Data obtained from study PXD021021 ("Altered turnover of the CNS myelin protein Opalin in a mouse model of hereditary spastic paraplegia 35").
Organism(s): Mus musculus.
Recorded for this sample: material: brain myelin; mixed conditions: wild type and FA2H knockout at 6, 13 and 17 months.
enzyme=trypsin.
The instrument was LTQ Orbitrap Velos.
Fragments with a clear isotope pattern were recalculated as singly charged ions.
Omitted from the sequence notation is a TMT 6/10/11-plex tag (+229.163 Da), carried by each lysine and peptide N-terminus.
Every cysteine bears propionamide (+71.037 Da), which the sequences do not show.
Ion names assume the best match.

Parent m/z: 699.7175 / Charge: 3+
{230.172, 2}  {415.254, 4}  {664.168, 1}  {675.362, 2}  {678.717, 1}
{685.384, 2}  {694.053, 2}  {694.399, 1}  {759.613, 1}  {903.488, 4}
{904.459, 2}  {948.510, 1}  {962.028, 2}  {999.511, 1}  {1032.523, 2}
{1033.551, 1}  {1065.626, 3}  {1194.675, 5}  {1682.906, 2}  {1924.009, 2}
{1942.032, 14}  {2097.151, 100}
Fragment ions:
* 1065.626 = y7
* 1194.675 = y8 +E
* 1682.906 = y12
* 415.254 = b2 +GQ
* 675.362 = b4 +PY
* 903.488 = b6 +ID
* 1032.523 = b7 +E
* 962.028 = b13(2+)
* 694.053 = precursor-17(3+)
* 2097.151 = precursor
* 230.172 = intact tag
Peptide: GQPYIDEVGTFKER - highly likely
Modifications: only the fixed ones | Theoretical neutral mass: 2096.1308 Da | Error: -0.1 ppm | Backbone bonds with an ion: 5 of 13 | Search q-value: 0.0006 | Protein: Myelin protein P0 (Mpz, A0A5F8MPM4) | Position in protein: 85-98 | Order not fixed by the main ion series: G1-Q2, P3-Y4, I5-D6, V8-E13